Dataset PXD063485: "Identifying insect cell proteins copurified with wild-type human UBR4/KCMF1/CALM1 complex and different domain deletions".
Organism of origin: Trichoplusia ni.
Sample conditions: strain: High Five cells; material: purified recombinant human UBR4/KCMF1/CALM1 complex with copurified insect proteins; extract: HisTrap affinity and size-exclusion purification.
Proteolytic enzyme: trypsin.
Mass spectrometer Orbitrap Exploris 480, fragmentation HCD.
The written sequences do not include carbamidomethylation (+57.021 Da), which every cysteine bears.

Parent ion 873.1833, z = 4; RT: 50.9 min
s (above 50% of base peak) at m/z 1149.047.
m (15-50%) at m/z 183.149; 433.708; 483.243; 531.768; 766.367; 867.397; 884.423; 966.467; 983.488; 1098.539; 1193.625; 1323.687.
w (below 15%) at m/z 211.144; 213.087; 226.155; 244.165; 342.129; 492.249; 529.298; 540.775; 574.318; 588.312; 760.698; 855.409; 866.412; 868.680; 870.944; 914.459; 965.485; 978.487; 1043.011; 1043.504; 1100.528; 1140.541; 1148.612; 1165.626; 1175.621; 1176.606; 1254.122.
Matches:
  QPQRATSDVPIPDEQSTSQTPKPAENASPSTPK | strong
Modifications: none; Molecular formula: C146H237N43O56; Share of listed intensity explained: 96%; Cleavages seen: 13 of 32; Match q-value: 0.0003; Measured neutral mass: 3488.704 Da; Residues whose order the peaks leave open: Q1-D8, T17-T20, P21-K22, P23-S28, P29-T31, P32-K33
Interpreted peaks:
y2	244.165
y5	529.298
y11	1098.539
y13	1323.687
y17++	870.944
y18++	914.459
y19++	978.487
y20++	1043.011
y21++	1100.528
y22++	1149.047
y22+++	766.367
y24++	1254.122
b8	884.423
b9	983.488
b9++	492.249
b10++	540.775
b11	1193.625
y2-H2O	226.155
y22-NH3++	1140.541
b8-H2O	866.412
b8-NH3	867.397
b8-H2O++	433.708
b9-H2O	965.485
b9-NH3	966.467
b9-H2O++	483.243
b10-H2O++	531.768
b11-H2O	1175.621
b11-NH3	1176.606
b11-H2O++	588.312
a11	1165.626
parent-H2O++++	868.680
PI-CO internal	183.149
PI internal	211.144
PD internal	213.087
PDE internal	342.129
y20++ iso1	1043.504